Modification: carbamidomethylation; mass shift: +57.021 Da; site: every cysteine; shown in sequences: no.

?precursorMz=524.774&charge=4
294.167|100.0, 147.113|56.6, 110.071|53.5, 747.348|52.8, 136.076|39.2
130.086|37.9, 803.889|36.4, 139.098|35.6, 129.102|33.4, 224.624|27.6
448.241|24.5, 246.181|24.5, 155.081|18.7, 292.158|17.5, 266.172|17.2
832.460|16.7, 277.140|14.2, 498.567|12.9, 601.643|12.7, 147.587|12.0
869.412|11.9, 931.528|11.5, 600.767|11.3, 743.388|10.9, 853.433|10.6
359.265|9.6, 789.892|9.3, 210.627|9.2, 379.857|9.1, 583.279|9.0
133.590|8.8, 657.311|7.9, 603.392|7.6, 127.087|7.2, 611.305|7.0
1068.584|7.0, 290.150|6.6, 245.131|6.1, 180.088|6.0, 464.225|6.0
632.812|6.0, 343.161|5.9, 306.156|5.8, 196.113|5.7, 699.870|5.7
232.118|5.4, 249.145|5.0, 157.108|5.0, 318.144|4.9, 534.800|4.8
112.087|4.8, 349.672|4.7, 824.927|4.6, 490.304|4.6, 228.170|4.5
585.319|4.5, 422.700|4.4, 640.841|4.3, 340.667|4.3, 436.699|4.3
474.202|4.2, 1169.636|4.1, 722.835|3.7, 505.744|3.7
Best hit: RHPGYSTQTHVNDLMLVK
Posterior probability: 99%
Modifications: none
Theoretical neutral mass: 2095.0633 Da
Source protein: Kallikrein-7 (KLK7, P49862)
Position in protein: 100-117
Species: Homo sapiens
Annotation:
294.167|100.0 b2+, 147.113|56.6 y1+, 110.071|53.5 immonium H, 747.348|52.8 b13++, 136.076|39.2 immonium Y
130.086|37.9 y1-NH3+, 803.889|36.4 b14++, 139.098|35.6 ?, 129.102|33.4 y1-H2O+, 224.624|27.6 b4++
448.241|24.5 b4+, 246.181|24.5 y2+, 155.081|18.7 internal PG, 292.158|17.5 ?, 266.172|17.2 a2+
832.460|16.7 y7+, 277.140|14.2 b2-NH3+, 498.567|12.9 b13+++, 601.643|12.7 y16+++, 147.587|12.0 b2++
869.412|11.9 b15++, 931.528|11.5 y8+, 600.767|11.3 ?, 743.388|10.9 y13++, 853.433|10.6 y15++
359.265|9.6 y3+, 789.892|9.3 ?, 210.627|9.2 ?, 379.857|9.1 ?, 583.279|9.0 b10++
133.590|8.8 ?, 657.311|7.9 ?, 603.392|7.6 y5+, 127.087|7.2 internal PG-CO, 611.305|7.0 b5+
1068.584|7.0 y9+, 290.150|6.6 ?, 245.131|6.1 internal LM, 180.088|6.0 ?, 464.225|6.0 b8++
632.812|6.0 b11++, 343.161|5.9 internal NDL, 306.156|5.8 b5++, 196.113|5.7 b3++, 699.870|5.7 y12++
232.118|5.4 ?, 249.145|5.0 ?, 157.108|5.0 ?, 318.144|4.9 internal PGY, 534.800|4.8 y9++
112.087|4.8 immonium R-NH3, 349.672|4.7 b6++, 824.927|4.6 y14++, 490.304|4.6 y4+, 228.170|4.5 y2-H2O+
585.319|4.5 y10++, 422.700|4.4 ?, 640.841|4.3 y11-NH3++, 340.667|4.3 b6-H2O++, 436.699|4.3 ?
474.202|4.2 internal NDLM, 1169.636|4.1 y10+, 722.835|3.7 ?, 505.744|3.7 b9-H2O++

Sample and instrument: Organism(s): Homo sapiens. How were the ions fragmented? By HCD.